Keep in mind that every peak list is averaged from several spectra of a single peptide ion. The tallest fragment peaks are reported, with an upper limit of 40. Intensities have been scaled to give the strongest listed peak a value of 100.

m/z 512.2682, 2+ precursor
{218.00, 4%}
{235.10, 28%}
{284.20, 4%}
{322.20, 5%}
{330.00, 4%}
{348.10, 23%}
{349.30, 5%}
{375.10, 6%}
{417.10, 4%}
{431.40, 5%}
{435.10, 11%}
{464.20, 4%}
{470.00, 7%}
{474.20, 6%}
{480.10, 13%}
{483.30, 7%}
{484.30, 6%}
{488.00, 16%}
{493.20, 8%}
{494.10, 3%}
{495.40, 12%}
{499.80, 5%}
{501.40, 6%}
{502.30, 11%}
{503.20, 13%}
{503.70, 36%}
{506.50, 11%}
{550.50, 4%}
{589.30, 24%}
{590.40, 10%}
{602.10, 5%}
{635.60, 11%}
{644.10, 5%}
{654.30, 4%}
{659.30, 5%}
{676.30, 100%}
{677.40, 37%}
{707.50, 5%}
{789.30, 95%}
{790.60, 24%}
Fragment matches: [(322.20, "y2"), (589.30, "y5"), (676.30, "y6"), (789.30, "y7"), (235.10, "b2"), (348.10, "b3"), (435.10, "b4"), (659.30, "y6-NH3"), (330.00, "b3-H2O"), (417.10, "b4-H2O"), (503.70, "p-H2O^2"), (590.40, "y5+i"), (677.40, "y6+i")]
Shortlist: {"SM(ox)ISAPVFR": "99%"}
Modifications: oxidation on M2
Calculated monoisotopic mass: 1022.5219 Da
Bond coverage: 4 of 8

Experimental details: Sample origin: Escherichia coli. The peptide ions were fragmented by CID. Fragment m/z values are accurate only to about 0.5.